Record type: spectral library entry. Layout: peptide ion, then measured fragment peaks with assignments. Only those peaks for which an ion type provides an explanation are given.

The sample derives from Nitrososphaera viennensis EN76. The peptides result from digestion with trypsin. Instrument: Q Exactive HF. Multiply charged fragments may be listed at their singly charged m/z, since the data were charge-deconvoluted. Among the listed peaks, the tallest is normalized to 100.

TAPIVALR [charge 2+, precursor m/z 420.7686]
70.066: 38.2 [Imm-P], 72.081: 7.6 [Imm-V]
74.060: 4.3 [a1], 86.097: 9.8 [Imm-L/I]
143.118: 3.2 [int VA-CO], 145.097: 31.0 [a2]
171.113: 3.7 [int VA], 173.092: 14.2 [b2]
175.119: 6.6 [y1], 183.149: 43.7 [int PI-CO]
211.144: 19.6 [int PI], 271.176: 1.3 [y2-NH3]
288.202: 1.7 [y2], 310.212: 2.6 [int PIV]
342.213: 1.1 [y3-NH3], 359.240: 11.4 [y3]
381.249: 2.8 [int APIV], 458.308: 75.0 [y4]
571.392: 25.7 [y5], 651.417: 1.3 [y6-NH3]
668.444: 100.0 [y6]
Confidence: 99%

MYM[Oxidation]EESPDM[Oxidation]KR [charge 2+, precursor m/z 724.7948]
104.053: 20.6 [Imm-M], 175.119: 41.2 [y1]
267.116: 100.0 [a2], 295.110: 33.4 [b2]
378.148: 14.0 [b3-CH4SO], 442.146: 25.1 [b3]
571.189: 10.8 [b4], 598.332: 21.0 [y5-CH4SO]
662.330: 70.8 [y5], 685.362: 50.0 [y6-CH4SO]
700.235: 14.2 [b5], 749.360: 93.6 [y6]
878.401: 42.8 [y7], 943.444: 58.6 [y8-CH4SO]
1007.448: 80.1 [y8], 1090.482: 94.1 [y9-CH4SO]
1154.479: 52.2 [y9], 1317.539: 33.7 [y10]
1448.580: 86.4 [parent]
Confidence: 99%